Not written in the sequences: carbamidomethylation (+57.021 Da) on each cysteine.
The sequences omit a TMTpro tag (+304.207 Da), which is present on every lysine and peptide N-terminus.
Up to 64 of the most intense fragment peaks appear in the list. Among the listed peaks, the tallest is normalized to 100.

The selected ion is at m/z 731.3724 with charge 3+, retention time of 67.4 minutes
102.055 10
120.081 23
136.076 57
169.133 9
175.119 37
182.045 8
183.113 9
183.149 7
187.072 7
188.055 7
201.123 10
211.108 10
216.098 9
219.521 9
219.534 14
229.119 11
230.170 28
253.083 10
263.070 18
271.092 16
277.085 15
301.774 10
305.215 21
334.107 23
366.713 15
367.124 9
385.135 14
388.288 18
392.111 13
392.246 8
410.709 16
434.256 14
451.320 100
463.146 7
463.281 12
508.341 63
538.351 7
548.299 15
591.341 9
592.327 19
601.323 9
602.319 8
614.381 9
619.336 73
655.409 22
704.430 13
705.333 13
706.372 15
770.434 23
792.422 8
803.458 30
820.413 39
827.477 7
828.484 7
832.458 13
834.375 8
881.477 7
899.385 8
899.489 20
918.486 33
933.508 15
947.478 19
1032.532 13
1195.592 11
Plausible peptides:
  ENAIADM[Oxidation]EVEDFGK | 99%
Elemental formula: C82[13C]14H152N18[15N]4O33S
Theoretical neutral mass: 2191.0964 Da
Precursor error: -0.5 ppm
Precursor neutral mass: 2191.095 Da
Order not shown by the fragments: I4-A5, M7-E10
Peak annotations:
102.055 10 imm(E)
120.081 23 imm(F)
136.076 57 none
169.133 9 none
175.119 37 none
182.045 8 none
183.113 9 none
183.149 7 none
187.072 7 none
188.055 7 none
201.123 10 none
211.108 10 none
216.098 9 none
219.521 9 none
219.534 14 none
229.119 11 none
230.170 28 none
253.083 10 none
263.070 18 none
271.092 16 none
277.085 15 none
301.774 10 none
305.215 21 whole tag
334.107 23 ADM[Oxidation] internal
366.713 15 none
367.124 9 none
385.135 14 none
388.288 18 none
392.111 13 DM[Oxidation]E internal
392.246 8 none
410.709 16 none
434.256 14 b1
451.320 100 y1
463.146 7 ADM[Oxidation]E internal
463.281 12 none
508.341 63 y2
538.351 7 none
548.299 15 b2
591.341 9 a3
592.327 19 none
601.323 9 b3-H2O
602.319 8 none
614.381 9 none
619.336 73 b3
655.409 22 y3
704.430 13 none
705.333 13 none
706.372 15 none
770.434 23 y4
792.422 8 none
803.458 30 b5
820.413 39 none
827.477 7 none
828.484 7 none
832.458 13 none
834.375 8 none
881.477 7 y5-H2O
899.385 8 none
899.489 20 none
918.486 33 b6
933.508 15 none
947.478 19 none
1032.532 13 none
1195.592 11 none

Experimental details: The sample derives from Arabidopsis thaliana. Nine-day-old seedlings were lysed in SDT buffer, digested with trypsin by FASP, and 100 µg peptides per sample were TMT-labelled. The pooled peptides were fractionated and analysed by LC-MS/MS on a Q Exactive HF. Recorded for this sample: material: seedlings; medium: MS solid medium. The digest was prepared with trypsin. Instrument: Q Exactive HF (fragmentation by HCD).